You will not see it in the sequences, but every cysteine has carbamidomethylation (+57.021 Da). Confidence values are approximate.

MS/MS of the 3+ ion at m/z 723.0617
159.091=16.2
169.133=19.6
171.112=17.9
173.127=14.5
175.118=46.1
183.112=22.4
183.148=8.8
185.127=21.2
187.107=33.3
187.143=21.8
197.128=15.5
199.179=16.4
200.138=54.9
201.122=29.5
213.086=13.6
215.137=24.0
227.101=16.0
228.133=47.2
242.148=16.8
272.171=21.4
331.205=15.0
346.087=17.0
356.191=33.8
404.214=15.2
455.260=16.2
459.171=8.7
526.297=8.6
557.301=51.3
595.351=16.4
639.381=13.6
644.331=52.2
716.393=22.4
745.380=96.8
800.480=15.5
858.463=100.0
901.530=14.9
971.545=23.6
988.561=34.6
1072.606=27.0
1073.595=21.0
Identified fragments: int VA at 171.112; y1 at 175.118; int AL at 185.127; int TI-CO at 187.143; int TI-H2O at 197.128; a2 at 200.138; int TI at 215.137; int PE at 227.101; b2 at 228.133; int LQ at 242.148; y3 at 331.205; b3 at 356.191; b4 at 455.260; b5 at 526.297; y5 at 557.301; b6 at 639.381; y6 at 644.331; y7 at 745.380; y8 at 858.463; y9 at 971.545; y10 at 1072.606
Plausible peptides: {"NLQVALEQAQTILTSPEVGR": "99%"}
PTMs: none
Formula: C93H159N27O32
Error: -0.5 ppm
Share of listed intensity explained: 67%
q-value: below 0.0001
Source protein: Nesprin-1 (Syne1, Q6ZWR6)
Protein's organism: Mus musculus
Order not shown by the fragments: N1-L2, E7-Q10, P16-E17, V18-G19

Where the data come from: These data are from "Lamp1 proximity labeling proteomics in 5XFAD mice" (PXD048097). Sample: Mus musculus. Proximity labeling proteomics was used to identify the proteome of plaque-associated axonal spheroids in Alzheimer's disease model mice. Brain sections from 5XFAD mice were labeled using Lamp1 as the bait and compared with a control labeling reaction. Experimental condition: treatment: proximity labeling with Lamp1 bait. Digestion: trypsin. The spectra come from Q Exactive, and fragmentation was by HCD.